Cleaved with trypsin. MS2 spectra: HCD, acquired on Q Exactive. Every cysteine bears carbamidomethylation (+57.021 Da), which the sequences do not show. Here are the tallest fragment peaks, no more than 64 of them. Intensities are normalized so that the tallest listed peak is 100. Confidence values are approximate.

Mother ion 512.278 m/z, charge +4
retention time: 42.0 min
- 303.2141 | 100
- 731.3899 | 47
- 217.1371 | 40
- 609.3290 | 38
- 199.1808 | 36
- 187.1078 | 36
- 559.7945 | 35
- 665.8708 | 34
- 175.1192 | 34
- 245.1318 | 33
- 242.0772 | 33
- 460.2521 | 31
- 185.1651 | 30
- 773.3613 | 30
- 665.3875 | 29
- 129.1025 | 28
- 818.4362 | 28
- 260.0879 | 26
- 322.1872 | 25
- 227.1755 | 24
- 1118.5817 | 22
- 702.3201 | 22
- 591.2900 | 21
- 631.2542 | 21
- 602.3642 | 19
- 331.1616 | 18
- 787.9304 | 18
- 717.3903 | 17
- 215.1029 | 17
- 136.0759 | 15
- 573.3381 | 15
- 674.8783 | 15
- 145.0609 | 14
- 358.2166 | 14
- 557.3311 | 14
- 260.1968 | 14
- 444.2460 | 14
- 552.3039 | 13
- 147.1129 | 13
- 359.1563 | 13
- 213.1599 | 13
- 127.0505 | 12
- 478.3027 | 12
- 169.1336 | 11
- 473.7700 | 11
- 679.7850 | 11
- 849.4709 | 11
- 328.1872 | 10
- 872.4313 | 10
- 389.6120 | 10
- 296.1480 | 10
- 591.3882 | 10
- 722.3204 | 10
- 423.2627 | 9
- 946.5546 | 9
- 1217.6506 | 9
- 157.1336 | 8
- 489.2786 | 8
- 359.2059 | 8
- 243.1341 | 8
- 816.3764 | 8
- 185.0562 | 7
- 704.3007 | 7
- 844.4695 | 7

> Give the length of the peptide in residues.
19 residues.

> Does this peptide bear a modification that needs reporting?
Yes. Modification list: deamidation on N11.

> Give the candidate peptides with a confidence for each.
GSDVIIMLVGN[Deamidated]KTDLADKR - secure

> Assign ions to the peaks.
{"b2-H2O": 127.05, "b2": 145.06, "y1": 175.12, "VI-CO internal": 185.17, "DV-CO internal": 187.11, "II-CO internal": 199.18, "VI internal": 213.16, "DV internal": 215.10, "IM-CO internal": 217.14, "II internal": 227.18, "b3-H2O": 242.08, "IM internal": 245.13, "b3": 260.09, "y2": 303.21, "DVI internal": 328.19, "a4": 331.16, "IIM internal": 358.22, "b4": 359.16, "y12^3+": 444.25, "y8^2+": 473.77, "y4": 489.28, "y10^2+": 559.79, "y5": 602.36, "y11^2+": 609.33, "y12^2+": 665.87, "y6": 717.39, "y13^2+": 731.39, "y14^2+": 787.93, "y7": 818.44, "y15^2+": 844.47, "y10": 1118.58, "y11": 1217.65}